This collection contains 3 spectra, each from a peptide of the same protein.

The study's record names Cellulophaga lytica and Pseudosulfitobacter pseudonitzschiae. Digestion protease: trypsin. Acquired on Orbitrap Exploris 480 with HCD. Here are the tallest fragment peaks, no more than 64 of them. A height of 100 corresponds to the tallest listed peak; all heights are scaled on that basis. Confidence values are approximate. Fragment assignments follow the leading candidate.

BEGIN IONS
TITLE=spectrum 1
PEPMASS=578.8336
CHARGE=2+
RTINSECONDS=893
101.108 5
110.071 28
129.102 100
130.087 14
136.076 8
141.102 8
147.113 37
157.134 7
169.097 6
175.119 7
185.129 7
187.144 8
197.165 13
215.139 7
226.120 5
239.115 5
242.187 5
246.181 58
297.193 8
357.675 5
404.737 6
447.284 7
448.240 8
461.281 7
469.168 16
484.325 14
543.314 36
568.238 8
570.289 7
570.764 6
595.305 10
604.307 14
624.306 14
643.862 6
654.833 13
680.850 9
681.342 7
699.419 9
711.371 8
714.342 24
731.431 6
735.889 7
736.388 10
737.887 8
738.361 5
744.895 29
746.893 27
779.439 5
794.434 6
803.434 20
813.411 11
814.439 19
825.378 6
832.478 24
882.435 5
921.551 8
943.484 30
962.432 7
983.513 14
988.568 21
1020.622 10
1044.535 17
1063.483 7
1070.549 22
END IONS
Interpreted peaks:
- y1, 147.11
- y6, 731.43
- y7, 832.48
- y9, 988.57
- y10^2+, 543.31
- b2, 169.10
- b3, 226.12
- y1-H2O, 129.10
- y1-NH3, 130.09
- a2, 141.10
- imm(K), 101.11
Leading candidate: APGVTVDEIKK (near certain, 99%)
Likely also present: KLALTHSGLVHESDVK (3+, m/z 578.66): b2 242.19, y2 246.18, y4 448.24, y6 714.34, y7 813.41, b9 921.55, y9 983.51, b10 1020.62, y10 1070.55

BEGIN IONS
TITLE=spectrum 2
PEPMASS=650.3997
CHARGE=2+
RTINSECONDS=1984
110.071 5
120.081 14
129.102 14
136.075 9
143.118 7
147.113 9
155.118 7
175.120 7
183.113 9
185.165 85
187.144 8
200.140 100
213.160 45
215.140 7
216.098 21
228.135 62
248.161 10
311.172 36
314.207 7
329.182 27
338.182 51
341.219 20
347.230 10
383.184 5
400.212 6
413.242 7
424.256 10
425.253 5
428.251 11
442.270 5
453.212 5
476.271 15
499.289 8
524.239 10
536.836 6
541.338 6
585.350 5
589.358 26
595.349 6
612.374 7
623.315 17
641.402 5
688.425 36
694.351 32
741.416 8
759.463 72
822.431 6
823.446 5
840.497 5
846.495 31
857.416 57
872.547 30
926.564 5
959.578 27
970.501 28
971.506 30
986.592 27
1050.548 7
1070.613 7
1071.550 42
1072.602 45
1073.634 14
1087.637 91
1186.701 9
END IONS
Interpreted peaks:
- y1, 147.11
- y2, 248.16
- y3, 347.23
- y4, 476.27
- y5, 589.36
- y6, 688.43
- y7, 759.46
- y8, 872.55
- y9, 986.59
- y10, 1087.64
- y11, 1186.70
- b2, 213.16
- b3, 314.21
- b4, 428.25
- b5, 541.34
- b6, 612.37
- y1-H2O, 129.10
- y10-NH3, 1070.61
- b6-NH3, 595.35
- a2, 185.17
- internal TNL-H2O, 311.17
- internal TNL, 329.18
- internal AVLE, 413.24
Leading candidate: IVTNLAVLEVTK (near certain, 99%)

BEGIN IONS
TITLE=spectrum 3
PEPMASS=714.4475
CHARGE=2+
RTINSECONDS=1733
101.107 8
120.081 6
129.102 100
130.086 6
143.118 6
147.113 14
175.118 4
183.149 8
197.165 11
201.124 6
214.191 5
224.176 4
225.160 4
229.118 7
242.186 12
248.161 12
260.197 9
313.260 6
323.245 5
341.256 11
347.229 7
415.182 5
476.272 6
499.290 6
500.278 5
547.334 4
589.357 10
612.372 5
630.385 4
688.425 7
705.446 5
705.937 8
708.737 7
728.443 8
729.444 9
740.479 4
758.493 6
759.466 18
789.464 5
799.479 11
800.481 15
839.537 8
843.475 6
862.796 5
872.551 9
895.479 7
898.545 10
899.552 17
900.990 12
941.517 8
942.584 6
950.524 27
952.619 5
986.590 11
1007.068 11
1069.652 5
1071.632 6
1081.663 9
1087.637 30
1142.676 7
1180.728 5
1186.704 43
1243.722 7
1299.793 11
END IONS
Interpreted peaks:
- y1, 147.11
- y2, 248.16
- y3, 347.23
- y4, 476.27
- y5, 589.36
- y6, 688.43
- y7, 759.47
- y8, 872.55
- y9, 986.59
- y10, 1087.64
- y11, 1186.70
- y12, 1299.79
- b2, 242.19
- b3, 341.26
- b8, 839.54
- b9, 952.62
- b10, 1081.66
- b11, 1180.73
- y1-H2O, 129.10
- y1-NH3, 130.09
- b2-H2O, 224.18
- b2-NH3, 225.16
- b3-H2O, 323.25
- a1, 101.11
- a2, 214.19
- a3, 313.26
- prec-H2O^2+, 705.45
- prec-NH3^2+, 705.94
- internal VT, 201.12
- internal EV, 229.12
Leading candidate: KIVTNLAVLEVTK (near certain, 99%)

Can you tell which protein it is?
3-oxoacid CoA-transferase, B subunit (Celly_1410, F0RHX3, Cellulophaga lytica).

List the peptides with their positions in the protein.
KIVTNLAVLEVTK (169-181), IVTNLAVLEVTK (170-181), APGVTVDEIKK (190-200).

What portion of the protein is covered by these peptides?
They cover 24 of 217 residues (11%).